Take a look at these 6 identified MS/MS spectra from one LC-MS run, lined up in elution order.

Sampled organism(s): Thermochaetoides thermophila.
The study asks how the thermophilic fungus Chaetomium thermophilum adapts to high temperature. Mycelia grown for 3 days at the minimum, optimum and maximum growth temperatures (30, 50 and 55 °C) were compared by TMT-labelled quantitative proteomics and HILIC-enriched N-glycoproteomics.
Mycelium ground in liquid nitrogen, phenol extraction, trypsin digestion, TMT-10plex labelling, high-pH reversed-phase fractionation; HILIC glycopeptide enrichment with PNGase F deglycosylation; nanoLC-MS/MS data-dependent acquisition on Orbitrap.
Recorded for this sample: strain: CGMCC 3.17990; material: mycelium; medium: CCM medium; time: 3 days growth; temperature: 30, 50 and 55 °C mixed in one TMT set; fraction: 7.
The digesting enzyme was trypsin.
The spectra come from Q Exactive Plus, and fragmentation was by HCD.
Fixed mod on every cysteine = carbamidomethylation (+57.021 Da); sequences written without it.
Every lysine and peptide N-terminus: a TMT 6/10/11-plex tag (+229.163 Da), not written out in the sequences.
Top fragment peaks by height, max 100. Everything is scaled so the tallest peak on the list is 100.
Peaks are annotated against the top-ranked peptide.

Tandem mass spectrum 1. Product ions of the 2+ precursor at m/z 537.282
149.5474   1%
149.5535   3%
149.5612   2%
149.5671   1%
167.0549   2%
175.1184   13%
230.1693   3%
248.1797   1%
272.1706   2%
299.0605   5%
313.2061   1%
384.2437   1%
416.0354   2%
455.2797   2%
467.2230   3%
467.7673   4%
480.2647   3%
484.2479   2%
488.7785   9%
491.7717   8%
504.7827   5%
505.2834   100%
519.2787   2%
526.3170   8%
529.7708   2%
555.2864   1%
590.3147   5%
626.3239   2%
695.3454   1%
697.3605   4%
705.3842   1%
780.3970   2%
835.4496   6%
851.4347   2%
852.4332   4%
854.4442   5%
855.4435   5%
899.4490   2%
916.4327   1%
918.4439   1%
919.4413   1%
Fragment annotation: 175.1184 [y1 +R], 484.2479 [y4 +PPD], 555.2864 [y5 +A], 626.3239 [y6 +A], 697.3605 [y7 +A], 519.2787 [b3 +M(+15.99)AA], 590.3147 [b4 +A], 899.4490 [b7 +PPD], 467.2230 [y4-NH3], 384.2437 [b2-CH4SO], 455.2797 [b3-CH4SO], 526.3170 [b4-CH4SO], 835.4496 [b7-CH4SO], 505.2834 [parent-CH4SO++], 230.1693 [whole tag]
Sequence: M(+15.99)AAAPPDR
Probability: 90%
Protein match: Putative calcium ion binding protein (CTHT_0009800, G0S0F1) | Location: 83-90 | Taxon: Chaetomium thermophilum

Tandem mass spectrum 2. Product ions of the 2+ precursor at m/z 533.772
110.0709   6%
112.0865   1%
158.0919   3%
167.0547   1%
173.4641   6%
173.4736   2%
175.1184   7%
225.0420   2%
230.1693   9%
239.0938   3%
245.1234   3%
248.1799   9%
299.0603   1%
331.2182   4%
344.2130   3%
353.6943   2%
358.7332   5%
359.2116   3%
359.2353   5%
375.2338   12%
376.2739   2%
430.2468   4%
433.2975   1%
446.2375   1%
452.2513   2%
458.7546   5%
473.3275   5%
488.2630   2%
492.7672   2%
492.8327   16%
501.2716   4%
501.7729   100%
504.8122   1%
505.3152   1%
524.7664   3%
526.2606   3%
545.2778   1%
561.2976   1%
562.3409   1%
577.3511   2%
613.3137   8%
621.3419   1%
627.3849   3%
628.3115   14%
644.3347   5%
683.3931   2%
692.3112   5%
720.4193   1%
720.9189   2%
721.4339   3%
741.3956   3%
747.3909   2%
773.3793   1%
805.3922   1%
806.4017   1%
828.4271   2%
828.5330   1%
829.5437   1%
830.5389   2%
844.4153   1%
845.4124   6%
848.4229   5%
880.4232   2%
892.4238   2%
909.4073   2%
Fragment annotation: 175.1184 [y1 +R], 375.2338 [y3 +LS], 561.2976 [y5 +AD], 359.2116 [b1 +E], 692.3112 [b4 +M(+15.99)AD], 805.3922 [b5 +L], 892.4238 [b6 +S], 158.0919 [y1-NH3], 245.1234 [y2-NH3], 644.3347 [y6-CH4SO], 628.3115 [b4-CH4SO], 741.3956 [b5-CH4SO], 828.4271 [b6-CH4SO], 331.2182 [a1], 501.7729 [parent-CH4SO++], 524.7664 [parent-H2O++], 112.0865 [imm(R-NH3)], 230.1693 [whole tag], 806.4017 [b5 M+1]
Sequence: EM(+15.99)ADLSR
Probability: 90%
Protein match: Putative acetoacetyl-CoA protein (CTHT_0029310, G0S843) | Location: 412-418 | Taxon: Chaetomium thermophilum

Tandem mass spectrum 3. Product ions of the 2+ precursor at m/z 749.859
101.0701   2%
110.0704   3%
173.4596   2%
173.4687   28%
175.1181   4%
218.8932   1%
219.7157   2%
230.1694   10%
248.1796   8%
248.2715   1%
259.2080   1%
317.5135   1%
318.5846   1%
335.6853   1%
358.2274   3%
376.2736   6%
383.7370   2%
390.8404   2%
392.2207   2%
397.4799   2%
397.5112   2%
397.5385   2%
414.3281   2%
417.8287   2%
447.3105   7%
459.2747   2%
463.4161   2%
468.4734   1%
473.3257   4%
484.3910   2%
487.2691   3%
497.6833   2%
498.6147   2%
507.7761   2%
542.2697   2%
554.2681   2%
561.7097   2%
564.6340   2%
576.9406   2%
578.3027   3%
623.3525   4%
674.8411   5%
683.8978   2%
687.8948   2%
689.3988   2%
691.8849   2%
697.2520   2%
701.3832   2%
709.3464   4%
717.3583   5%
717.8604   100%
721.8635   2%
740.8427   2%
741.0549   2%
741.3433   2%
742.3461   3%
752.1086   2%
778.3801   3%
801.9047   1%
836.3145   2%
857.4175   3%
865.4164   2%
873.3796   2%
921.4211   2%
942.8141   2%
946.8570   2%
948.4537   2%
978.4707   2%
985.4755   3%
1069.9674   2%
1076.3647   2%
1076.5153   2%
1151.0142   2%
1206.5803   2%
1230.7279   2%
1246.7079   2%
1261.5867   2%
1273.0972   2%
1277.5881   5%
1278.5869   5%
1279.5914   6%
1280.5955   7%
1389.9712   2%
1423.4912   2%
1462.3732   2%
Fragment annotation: 175.1181 [y1 +R], 578.3027 [y4 +QFQ], 778.3801 [y6 +AE], 865.4164 [y7 +S], 358.2274 [b1 +Q], 487.2691 [b2 +E], 921.4211 [b6], 948.4537 [y8-CH4SO], 857.4175 [b6-CH4SO], 985.4755 [b7-CH4SO], 459.2747 [a2], 717.8604 [parent-CH4SO++], 741.3433 [parent-NH3++], 101.0701 [imm(Q)], 230.1694 [whole tag]
Sequence: QEM(+15.99)SAEQFQR
Probability: 90%
Protein match: Serine/threonine-protein kinase TOR (CTHT_0046380, G0S9M0) | Location: 46-55 | Taxon: Chaetomium thermophilum

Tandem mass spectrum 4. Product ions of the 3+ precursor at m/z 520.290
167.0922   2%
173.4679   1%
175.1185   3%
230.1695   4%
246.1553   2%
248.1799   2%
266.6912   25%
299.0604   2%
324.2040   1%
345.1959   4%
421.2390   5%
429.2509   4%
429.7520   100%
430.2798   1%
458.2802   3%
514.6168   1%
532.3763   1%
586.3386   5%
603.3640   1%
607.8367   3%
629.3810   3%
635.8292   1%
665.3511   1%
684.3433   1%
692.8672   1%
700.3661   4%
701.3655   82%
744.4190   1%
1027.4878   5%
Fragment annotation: 175.1185 [y1 +R], 532.3763 [y2 +K], 266.6912 [y2++], 324.2040 [y3++ +D], 429.7520 [y5++ +PN], 607.8367 [y8++ +LQD], 345.1959 [b1 +D], 458.2802 [b2 +L], 586.3386 [b3 +Q], 701.3655 [b4 +D], 1027.4878 [b7 +PND], 744.4190 [y4-NH3], 421.2390 [y5-NH3++], 684.3433 [b4-NH3], 514.6168 [parent-NH3+++], 230.1695 [whole tag]
Sequence: DLQDPNDKR
Probability: 99%
Protein match: DM2 domain-containing protein (CTHT_0000310, G0RXT4) | Location: 197-205 | Taxon: Chaetomium thermophilum

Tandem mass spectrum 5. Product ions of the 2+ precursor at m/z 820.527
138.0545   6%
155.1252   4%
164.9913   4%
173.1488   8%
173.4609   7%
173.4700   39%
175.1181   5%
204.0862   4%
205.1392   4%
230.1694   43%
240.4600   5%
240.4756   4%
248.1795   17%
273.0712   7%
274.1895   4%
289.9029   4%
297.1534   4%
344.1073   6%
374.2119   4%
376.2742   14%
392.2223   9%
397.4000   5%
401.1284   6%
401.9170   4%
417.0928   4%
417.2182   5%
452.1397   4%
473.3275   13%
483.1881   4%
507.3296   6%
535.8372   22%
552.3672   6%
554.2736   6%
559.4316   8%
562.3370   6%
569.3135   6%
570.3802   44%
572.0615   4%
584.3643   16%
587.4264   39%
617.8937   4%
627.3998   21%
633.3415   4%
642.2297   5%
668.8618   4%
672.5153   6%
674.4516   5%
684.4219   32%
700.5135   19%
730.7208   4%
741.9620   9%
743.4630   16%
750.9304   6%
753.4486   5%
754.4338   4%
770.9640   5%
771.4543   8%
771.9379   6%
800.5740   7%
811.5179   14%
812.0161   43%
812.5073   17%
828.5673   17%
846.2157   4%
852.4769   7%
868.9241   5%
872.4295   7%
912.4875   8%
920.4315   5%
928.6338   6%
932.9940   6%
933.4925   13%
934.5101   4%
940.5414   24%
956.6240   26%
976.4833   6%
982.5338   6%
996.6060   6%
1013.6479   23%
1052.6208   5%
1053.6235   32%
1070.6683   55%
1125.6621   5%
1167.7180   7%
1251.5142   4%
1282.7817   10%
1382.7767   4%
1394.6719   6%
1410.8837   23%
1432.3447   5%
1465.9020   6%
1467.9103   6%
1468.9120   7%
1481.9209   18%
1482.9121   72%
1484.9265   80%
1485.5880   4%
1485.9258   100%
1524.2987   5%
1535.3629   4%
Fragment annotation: 376.2742 [y1 +K], 473.3275 [y2 +P], 570.3802 [y3 +P], 627.3998 [y4 +G], 684.4219 [y5 +G], 940.5414 [y7 +QQ], 1053.6235 [y8 +I], 587.4264 [b1 +K], 700.5135 [b2 +I], 828.5673 [b3 +Q], 956.6240 [b4 +Q], 1013.6479 [b5 +G], 507.3296 [b5++], 1070.6683 [b6 +G], 535.8372 [b6++], 1167.7180 [b7 +P], 584.3643 [b7++], 552.3672 [y3-H2O], 559.4316 [a1], 672.5153 [a2], 800.5740 [a3], 928.6338 [a4], 811.5179 [parent-H2O++], 812.0161 [parent-NH3++], 230.1694 [whole tag]
Sequence: KIQQGGPPK
Probability: 99%
Protein match: methylcrotonoyl-CoA carboxylase (CTHT_0013320, G0S1E6) | Location: 121-129 | Taxon: Chaetomium thermophilum

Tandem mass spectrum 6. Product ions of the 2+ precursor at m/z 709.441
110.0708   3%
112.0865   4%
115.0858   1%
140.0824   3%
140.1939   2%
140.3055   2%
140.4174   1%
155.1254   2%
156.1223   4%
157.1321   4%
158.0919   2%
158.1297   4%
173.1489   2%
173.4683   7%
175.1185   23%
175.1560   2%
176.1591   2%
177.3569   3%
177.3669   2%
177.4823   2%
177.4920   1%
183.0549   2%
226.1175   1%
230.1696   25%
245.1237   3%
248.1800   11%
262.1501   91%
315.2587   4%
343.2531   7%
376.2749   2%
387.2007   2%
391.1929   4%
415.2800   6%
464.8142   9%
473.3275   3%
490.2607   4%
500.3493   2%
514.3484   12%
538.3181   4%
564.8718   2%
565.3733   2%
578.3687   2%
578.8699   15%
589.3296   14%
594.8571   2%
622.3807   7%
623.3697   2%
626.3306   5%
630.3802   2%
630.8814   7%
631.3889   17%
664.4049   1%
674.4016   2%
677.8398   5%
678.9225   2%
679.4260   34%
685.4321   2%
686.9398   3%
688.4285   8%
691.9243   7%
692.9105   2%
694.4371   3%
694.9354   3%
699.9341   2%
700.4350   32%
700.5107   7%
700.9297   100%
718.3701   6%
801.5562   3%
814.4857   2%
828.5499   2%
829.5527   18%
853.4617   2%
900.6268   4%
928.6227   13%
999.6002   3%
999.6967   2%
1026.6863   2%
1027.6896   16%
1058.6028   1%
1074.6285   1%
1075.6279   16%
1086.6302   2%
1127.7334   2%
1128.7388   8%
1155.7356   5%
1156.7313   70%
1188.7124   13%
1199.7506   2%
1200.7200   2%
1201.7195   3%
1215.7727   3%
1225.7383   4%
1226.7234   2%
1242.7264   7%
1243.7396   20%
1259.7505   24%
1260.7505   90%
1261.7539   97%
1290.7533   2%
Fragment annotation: 175.1185 [y1 +R], 262.1501 [y2 +S], 391.1929 [y3 +E], 490.2607 [y4 +V], 589.3296 [y5 +V], 718.3701 [y6 +E], 1075.6279 [y7 +K], 538.3181 [y7++], 343.2531 [b1 +I], 700.5107 [b2 +K], 829.5527 [b3 +E], 928.6227 [b4 +V], 464.8142 [b4++], 1027.6896 [b5 +V], 514.3484 [b5++], 1156.7313 [b6 +E], 578.8699 [b6++], 622.3807 [b7++ +S], 158.0919 [y1-NH3], 245.1237 [y2-NH3], 1058.6028 [y7-NH3], 315.2587 [a1], 801.5562 [a3], 900.6268 [a4], 999.6967 [a5], 1128.7388 [a6], 700.4350 [parent-H2O++], 700.9297 [parent-NH3++], 112.0865 [imm(R-NH3)], 230.1696 [whole tag]
Sequence: IKEVVESR
Probability: 99%
Protein match: FAD-dependent oxidoreductase 2 FAD-binding domain-containing protein (CTHT_0020680, G0S3E1) | Location: 434-441 | Taxon: Chaetomium thermophilum